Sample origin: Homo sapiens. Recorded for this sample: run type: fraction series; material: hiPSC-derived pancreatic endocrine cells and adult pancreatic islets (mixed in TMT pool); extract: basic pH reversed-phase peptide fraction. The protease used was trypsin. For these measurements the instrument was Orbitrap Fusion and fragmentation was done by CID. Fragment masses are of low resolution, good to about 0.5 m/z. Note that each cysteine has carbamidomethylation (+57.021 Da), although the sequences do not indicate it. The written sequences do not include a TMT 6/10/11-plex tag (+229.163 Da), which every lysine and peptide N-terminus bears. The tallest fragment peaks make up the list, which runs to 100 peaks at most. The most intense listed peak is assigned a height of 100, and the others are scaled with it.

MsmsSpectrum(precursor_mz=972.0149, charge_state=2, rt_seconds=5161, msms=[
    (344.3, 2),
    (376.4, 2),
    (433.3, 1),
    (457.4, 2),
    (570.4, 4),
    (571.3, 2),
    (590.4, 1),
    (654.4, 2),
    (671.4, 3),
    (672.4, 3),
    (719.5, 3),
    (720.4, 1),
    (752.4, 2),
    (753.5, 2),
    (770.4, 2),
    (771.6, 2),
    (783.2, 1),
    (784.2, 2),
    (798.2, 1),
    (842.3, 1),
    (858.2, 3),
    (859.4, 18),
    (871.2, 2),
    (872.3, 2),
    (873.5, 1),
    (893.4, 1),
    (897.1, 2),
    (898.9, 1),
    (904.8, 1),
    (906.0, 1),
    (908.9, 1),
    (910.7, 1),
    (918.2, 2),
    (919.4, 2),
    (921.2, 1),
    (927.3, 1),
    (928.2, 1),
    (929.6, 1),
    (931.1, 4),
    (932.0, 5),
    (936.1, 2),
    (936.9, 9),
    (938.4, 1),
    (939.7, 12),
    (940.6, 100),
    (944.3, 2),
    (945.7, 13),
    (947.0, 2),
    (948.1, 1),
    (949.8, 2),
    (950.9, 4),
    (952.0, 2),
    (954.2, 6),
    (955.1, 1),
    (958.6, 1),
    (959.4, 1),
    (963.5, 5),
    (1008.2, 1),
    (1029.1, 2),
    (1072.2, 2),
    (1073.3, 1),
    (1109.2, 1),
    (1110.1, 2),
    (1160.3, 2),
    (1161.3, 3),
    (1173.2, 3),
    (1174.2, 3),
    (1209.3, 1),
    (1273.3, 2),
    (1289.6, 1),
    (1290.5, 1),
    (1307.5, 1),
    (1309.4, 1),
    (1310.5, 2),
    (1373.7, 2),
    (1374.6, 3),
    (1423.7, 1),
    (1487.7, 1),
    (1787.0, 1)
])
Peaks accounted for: 570.4 -> b3 +NLL, 671.4 -> b4 +T, 770.4 -> b5 +V, 940.6 -> b7-18, 571.3 -> b3 iso1
Possible identities: {"NLLTVTSSDEMM[Oxidation]K": "tentative, 50%", "NLLTVTSSDEM[Oxidation]MK": "tentative, 50%"}
Organism: Homo sapiens